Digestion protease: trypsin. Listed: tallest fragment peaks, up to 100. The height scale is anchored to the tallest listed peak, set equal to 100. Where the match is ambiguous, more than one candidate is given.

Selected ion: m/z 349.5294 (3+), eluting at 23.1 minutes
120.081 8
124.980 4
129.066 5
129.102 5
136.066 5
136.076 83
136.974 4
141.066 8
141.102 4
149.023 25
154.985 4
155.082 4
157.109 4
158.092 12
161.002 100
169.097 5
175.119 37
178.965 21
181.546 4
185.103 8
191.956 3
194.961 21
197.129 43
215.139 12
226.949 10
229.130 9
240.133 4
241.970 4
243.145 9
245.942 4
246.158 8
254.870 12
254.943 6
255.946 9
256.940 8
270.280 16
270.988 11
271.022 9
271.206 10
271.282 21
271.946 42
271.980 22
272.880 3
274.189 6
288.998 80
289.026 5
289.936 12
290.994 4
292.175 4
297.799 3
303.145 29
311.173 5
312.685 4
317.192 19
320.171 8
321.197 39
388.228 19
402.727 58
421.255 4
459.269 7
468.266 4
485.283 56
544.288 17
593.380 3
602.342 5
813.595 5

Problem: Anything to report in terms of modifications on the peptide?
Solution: No modifications to list.

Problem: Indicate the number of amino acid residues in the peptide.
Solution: The peptide is 9 residues long.

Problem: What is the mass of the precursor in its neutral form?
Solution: With 1.00728 as the proton mass, (m/z − 1.00728) × 3 = 1045.566 Da.

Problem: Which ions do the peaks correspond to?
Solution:
y1: 175.119
y2: 246.158
y3: 317.192
y4: 388.228
y5: 485.283
y5 2+: 243.145
y6 2+: 321.197
y7 2+: 402.727
y8 2+: 459.269
y1-H2O: 157.109
y1-NH3: 158.092
y2-NH3: 229.130
y6-NH3 2+: 312.685
b4-H2O: 544.288
a2: 215.139
internal PAA: 240.133
internal PAAA: 311.173
immonium Y: 136.076

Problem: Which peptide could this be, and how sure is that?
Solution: {"ELYRPAAAR": "almost certain"}

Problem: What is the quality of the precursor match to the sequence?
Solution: Theory gives m/z 349.5296; the error is then -0.5 ppm.

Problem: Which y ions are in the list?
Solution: y1, y2, y3, y4, y5, y6, y7 and y8.

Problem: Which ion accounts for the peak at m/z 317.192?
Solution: That's y3 at m/z 317.192, in other words the last 3 residues (AAR), charge 1+.

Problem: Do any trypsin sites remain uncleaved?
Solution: No, none.